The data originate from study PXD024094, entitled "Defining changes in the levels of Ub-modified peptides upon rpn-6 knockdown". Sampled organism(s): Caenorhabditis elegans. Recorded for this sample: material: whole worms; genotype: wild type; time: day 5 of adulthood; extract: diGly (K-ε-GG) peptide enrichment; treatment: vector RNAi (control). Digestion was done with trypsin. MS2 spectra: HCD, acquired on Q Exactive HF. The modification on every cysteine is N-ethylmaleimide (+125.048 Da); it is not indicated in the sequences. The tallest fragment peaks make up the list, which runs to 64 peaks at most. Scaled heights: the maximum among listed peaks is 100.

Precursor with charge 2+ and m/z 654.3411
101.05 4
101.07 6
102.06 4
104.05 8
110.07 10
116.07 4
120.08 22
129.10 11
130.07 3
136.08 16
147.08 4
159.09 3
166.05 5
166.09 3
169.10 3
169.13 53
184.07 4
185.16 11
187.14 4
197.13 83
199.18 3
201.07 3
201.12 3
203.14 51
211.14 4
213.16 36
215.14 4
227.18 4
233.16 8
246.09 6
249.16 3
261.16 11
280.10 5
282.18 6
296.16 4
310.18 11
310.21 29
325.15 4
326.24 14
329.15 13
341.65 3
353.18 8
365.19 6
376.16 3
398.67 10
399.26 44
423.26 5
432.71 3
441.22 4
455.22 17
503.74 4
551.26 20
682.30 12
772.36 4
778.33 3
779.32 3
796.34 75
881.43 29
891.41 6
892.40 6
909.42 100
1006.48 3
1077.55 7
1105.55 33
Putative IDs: {"HGGLGEMNIPVLA": "99%"}
Calculated monoisotopic mass: 1306.6704 Da
Mass error: -2.1 ppm
Bonds covered: 7 of 12
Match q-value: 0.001
Specificity: one end was not made by the enzyme
Order not fixed by the main ion series: H1-L4, G5-E6, L12-A13
Interpreted peaks: 203.14 (y2); 399.26 (y4); 365.19 (b4); 551.26 (b6); 682.30 (b7); 341.65 (b7^2); 796.34 (b8); 398.67 (b8^2); 909.42 (b9); 455.22 (b9^2); 1006.48 (b10); 503.74 (b10^2); 1105.55 (b11); 778.33 (b8-18); 779.32 (b8-17); 891.41 (b9-18); 892.40 (b9-17); 881.43 (a9); 1077.55 (a11); 169.13 (internal PV-28); 185.16 (internal VL-28); 197.13 (internal PV); 211.14 (internal IP); 213.16 (internal VL); 246.09 (internal MN); 310.21 (internal IPV); 102.06 (imm. E); 104.05 (imm. M); 110.07 (imm. H)